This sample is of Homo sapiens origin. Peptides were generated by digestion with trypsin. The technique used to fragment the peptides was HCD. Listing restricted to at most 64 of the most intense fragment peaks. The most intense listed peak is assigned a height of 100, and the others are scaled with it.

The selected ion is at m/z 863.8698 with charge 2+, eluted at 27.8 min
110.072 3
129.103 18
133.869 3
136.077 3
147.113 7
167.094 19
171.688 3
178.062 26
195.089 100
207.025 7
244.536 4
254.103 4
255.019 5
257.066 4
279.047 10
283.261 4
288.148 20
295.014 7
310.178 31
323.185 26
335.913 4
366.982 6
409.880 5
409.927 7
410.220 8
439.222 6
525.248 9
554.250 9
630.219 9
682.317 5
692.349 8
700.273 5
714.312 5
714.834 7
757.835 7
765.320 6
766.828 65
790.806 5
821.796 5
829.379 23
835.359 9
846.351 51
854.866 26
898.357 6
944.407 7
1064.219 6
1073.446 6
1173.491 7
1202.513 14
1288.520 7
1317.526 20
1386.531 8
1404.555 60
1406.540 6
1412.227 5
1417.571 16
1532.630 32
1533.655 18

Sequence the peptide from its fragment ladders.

Given a precursor m/z of 863.8698 and a charge of 2+, the neutral mass equals 1725.725 Da.

y series, C-terminal end first, starting from the mass of water plus a proton (19.018):
y1 147.113: +128.095 = K
y2 310.178: +163.065 = Y
y3 439.222: +129.044 = E
y4 554.250: +115.028 = D
y5 682.317: +128.067 = Q
y6 829.379: +147.062 = F
y7 944.407: +115.028 = D
y8 1073.446: +129.039 = E
y10 1317.526: +244.080 = tentatively D + E, or M(+15.99) + P, order unknown
y11 1404.555: +87.029 = S
Between the last y ion and the whole peptide (MH+): 322.18 = a stretch that the mass alone does not identify

Reading the b ions from the N-terminus, with a proton (1.007) as the start:
b2 195.089: +194.082 = tentatively G + H, order unknown
b3 323.185: +128.096 = K
b4 410.220: +87.035 = S
b5 525.248: +115.028 = D
b ion 898.357: +373.109 = a stretch that the mass alone does not identify
b ion 1173.491: +275.134 = tentatively F + Q, or K + M(+15.99), order unknown
b ion 1288.520: +115.029 = D
b ion 1417.571: +129.051 = E
MH+ less water exceeds the last b ion by 291.15, corresponding to tentatively K + Y, order unknown

Given the precursor mass, the b ion at 525.248 and the y ion at 1073.446 break bonds that are 129.05 apart: E

These steps get as far as <gap 194.082>KSDEEDFQDEYK, leaving the gaps open.

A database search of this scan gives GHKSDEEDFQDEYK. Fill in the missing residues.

194.082 Da is GH, whose residues add up to 194.080.
Calculated mass 1725.712 Da; observed 1725.725 Da.

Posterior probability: 99%
Peak annotations: 195.089 -> b2 | 766.828 -> y12 2+ | 1404.555 -> y11 | 310.178 -> y2 | 854.866 -> p-H2O 2+ | 323.185 -> b3 | 829.379 -> y6 | 1317.526 -> y10 | 167.094 -> a2 | 129.103 -> y1-H2O | 1417.571 -> b12 | 835.359 -> y13 2+ | 525.248 -> b5 | 554.250 -> y4 | 1386.531 -> y11-H2O | 410.220 -> b4 | 944.407 -> y7 | 1173.491 -> b10 | 1288.520 -> b11 | 147.113 -> y1 | 1073.446 -> y8 | 439.222 -> y3 | 765.320 -> b7-H2O | 898.357 -> b8 | 700.273 -> b12-H2O 2+ | 682.317 -> y5 | 110.072 -> imm. H | 136.077 -> imm. Y